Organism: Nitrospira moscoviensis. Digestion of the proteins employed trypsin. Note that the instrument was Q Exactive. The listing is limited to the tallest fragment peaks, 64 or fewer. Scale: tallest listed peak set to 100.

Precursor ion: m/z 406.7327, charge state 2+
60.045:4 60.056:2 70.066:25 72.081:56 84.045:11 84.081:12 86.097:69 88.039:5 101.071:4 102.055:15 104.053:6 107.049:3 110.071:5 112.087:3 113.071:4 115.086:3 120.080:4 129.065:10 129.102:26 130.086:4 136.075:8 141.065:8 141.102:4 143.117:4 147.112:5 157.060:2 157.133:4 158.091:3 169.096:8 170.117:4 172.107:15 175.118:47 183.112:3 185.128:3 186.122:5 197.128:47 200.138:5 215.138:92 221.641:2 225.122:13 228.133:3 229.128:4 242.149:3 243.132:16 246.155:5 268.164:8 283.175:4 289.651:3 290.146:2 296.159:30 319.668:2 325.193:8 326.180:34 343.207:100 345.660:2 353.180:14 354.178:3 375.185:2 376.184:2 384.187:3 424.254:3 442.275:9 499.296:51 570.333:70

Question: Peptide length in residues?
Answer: It has 8 residues.

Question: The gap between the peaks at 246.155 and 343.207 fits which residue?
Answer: Observed difference: 97.052. Matching residue: proline (P). Residue mass: 97.053.

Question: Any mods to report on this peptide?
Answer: The answer is no.

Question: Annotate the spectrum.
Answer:
175.118	y1+ +R
246.155	y2+ +A
343.207	y3+ +P
442.275	y4+ +V
221.641	y4++
499.296	y5+ +G
570.333	y6+ +A
243.132	b2+ +EL
158.091	y1-NH3+
229.128	y2-NH3+
326.180	y3-NH3+
225.122	b2-H2O+
296.159	b3-H2O+
353.180	b4-H2O+
102.055	a1+
215.138	a2+
101.071	int. AG-CO
129.065	int. AG
141.102	int. PA-CO
157.133	int. LA-CO
169.096	int. PA
185.128	int. LA
197.128	int. VP
228.133	int. AGV
242.149	int. LAG
268.164	int. VPA
70.066	imm(P)
72.081	imm(V)
84.045	imm(E-H2O)
86.097	imm(L/I)
112.087	imm(R-NH3)

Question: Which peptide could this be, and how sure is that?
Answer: {"ELAGVPAR": "almost certain"}

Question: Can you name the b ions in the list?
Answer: b2.